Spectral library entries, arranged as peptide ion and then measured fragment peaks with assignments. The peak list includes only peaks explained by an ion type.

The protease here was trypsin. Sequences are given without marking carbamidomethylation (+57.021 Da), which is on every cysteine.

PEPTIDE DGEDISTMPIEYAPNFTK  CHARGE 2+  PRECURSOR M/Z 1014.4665
{417.119, 467} (b4)
{502.208, 361} (a5)
{530.207, 647} (b5)
{589.291, 147} (y5-NH3)
{599.227, 91} (b6-H2O)
{606.319, 1000} (y5)
{617.236, 548} (b6)
{677.353, 211} (y6)
{700.276, 223} (b7-H2O)
{718.285, 352} (b7)
{831.316, 476} (b8-H2O)
{840.423, 308} (y7)
{849.326, 795} (b8)
{969.461, 181} (y8)
{1179.609, 571} (y10)
{1611.802, 147} (y14)
Confidence in the match: almost certain

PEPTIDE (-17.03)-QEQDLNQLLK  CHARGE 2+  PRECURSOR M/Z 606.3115
{351.126, 256} (b3-H2O)
{484.164, 667} (b4)
{501.334, 143} (y4)
{597.253, 138} (b5)
{598.350, 308} (y5-NH3)
{615.380, 1000} (y5)
{728.458, 576} (y6)
{839.350, 355} (b7)
{843.491, 761} (y7)
Confidence in the match: almost certain

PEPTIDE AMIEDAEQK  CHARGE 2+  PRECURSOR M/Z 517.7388
{258.143, 129} (y2-NH3)
{386.200, 40} (y3-H2O)
{407.693, 56} (y7-H2O++)
{429.196, 30} (int IEDA)
{475.244, 120} (y4)
{590.274, 317} (y5)
{701.307, 33} (y6-H2O)
{702.307, 34} (y6-NH3)
{719.313, 959} (y6)
{814.392, 44} (y7-H2O)
{832.400, 1000} (y7)
Confidence in the match: almost certain